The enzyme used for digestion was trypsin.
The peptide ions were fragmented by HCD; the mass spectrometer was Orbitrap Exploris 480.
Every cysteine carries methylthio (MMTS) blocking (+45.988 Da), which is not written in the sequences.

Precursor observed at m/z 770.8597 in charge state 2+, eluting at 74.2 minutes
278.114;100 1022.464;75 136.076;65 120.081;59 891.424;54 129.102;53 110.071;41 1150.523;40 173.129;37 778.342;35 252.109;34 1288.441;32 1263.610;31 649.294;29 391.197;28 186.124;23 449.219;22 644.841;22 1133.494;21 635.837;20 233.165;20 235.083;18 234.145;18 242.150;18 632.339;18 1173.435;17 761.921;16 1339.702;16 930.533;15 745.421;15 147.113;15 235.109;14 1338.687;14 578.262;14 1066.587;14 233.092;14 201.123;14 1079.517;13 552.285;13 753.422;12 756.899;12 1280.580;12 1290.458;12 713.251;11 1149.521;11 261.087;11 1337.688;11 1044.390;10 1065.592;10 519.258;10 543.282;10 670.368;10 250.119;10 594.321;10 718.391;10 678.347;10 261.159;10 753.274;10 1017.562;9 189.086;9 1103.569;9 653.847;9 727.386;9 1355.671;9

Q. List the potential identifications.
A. YNLQMLEAEGNMK
Probability correct: 99%

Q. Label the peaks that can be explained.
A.
m/z 129.102: y1-H2O
m/z 136.076: immonium Y
m/z 147.113: y1
m/z 242.150: internal-LQ
m/z 250.119: a2
m/z 261.087: b2-NH3
m/z 278.114: b2
m/z 391.197: b3
m/z 449.219: y4
m/z 519.258: b4
m/z 578.262: y5
m/z 649.294: y6
m/z 778.342: y7
m/z 891.424: y8
m/z 1022.464: y9
m/z 1133.494: y10-NH3
m/z 1149.521: b10
m/z 1150.523: y10
m/z 1263.610: y11

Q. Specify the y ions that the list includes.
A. y1, y4, y5, y6, y7, y8, y9, y10 and y11.

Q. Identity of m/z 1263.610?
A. The peak at m/z 1263.610 comes from y11, that is, the last 11 residues (LQMLEAEGNMK), charge 1+.